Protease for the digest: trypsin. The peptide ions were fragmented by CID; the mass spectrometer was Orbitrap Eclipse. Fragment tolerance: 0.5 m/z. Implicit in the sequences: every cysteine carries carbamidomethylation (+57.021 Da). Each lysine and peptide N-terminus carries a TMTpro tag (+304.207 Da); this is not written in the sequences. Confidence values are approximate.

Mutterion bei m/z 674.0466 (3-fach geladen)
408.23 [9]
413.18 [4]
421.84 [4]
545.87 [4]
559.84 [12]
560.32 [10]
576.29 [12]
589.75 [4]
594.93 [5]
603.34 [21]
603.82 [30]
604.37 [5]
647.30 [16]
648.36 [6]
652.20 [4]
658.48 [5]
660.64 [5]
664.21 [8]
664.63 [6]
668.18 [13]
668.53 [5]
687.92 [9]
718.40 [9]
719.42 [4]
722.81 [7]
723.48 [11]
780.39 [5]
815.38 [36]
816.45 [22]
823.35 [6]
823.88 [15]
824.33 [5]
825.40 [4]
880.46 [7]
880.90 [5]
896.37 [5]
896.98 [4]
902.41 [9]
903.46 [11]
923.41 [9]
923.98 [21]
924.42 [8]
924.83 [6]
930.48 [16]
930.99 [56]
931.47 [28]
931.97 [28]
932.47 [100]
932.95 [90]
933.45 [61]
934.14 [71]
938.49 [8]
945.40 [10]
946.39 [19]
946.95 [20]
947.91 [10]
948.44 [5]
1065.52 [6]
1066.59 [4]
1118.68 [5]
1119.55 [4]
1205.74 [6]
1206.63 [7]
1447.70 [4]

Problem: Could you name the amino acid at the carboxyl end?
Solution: Arginine, written R.

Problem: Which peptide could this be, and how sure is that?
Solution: IRPGGGLYSPAAGGSLSR
Probability: 0.99
Also possible: none in contention

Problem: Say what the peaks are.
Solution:
* 576.29 = y6
* 647.30 = y7
* 718.40 = y8
* 815.38 = y9
* 408.23 = y9^2
* 902.41 = y10
* 1065.52 = y11
* 589.75 = y12^2
* 421.84 = b6^2
* 1118.68 = b8
* 559.84 = b8^2
* 1205.74 = b9
* 603.82 = b9^2
* 722.81 = b12^2
* 823.88 = b15^2
* 923.98 = b17^2
* 938.49 = b7-NH3
* 668.18 = p-H2O^3
* 648.36 = y7 iso1
* 719.42 = y8 iso1
* 816.45 = y9 iso1
* 1066.59 = y11 iso1
* 1119.55 = b8 iso1

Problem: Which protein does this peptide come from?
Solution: SD-repeat containing protein B domain-containing protein (KY5_0206c, A0A291Q152), residues 475 to 492.

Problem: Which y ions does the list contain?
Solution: y6, y7, y8, y9, y10, y11 and y12.

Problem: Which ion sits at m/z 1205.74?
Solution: m/z 1205.74 is labelled b9, which refers to the first 9 residues (IRPGGGLYS), charge 1+.